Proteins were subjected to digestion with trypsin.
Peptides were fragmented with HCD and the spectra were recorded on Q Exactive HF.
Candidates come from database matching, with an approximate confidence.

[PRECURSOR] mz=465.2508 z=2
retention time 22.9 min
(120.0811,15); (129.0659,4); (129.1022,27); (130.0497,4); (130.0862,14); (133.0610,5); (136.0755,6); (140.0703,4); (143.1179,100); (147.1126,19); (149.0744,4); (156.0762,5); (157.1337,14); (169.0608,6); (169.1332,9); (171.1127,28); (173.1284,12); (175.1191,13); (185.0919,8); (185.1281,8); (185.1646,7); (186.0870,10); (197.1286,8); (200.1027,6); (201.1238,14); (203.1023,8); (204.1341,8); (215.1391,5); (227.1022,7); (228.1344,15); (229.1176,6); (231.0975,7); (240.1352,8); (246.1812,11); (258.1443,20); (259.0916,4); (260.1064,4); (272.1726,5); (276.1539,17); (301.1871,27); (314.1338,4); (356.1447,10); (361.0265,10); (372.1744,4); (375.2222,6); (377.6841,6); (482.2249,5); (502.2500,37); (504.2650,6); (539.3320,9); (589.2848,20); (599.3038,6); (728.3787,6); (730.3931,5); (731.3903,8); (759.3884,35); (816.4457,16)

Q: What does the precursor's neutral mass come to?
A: 928.487 Da, the result of (m/z minus 1.00728) times 2.

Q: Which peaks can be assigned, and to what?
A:
y1-H2O: 129.10
y1-NH3: 130.09
a2: 143.12
y1: 147.11
b2: 171.11
internal LS-CO: 173.13
internal SP: 185.09
internal LS: 201.12
internal PE: 227.10
b3: 228.13
internal EE-CO: 231.10
y2-H2O: 258.14
internal EE: 259.09
y2: 276.15
internal SPE: 314.13
internal PEE: 356.14
y4: 502.25
y5: 589.28
y7: 759.39

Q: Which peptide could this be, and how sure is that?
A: GLGLSPEEK (very strong, 99%)

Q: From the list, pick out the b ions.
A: b2 and b3.

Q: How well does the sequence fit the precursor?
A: Error in ppm: +0.5 (calculated m/z 465.2506).

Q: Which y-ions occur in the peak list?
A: y1, y2, y4, y5 and y7.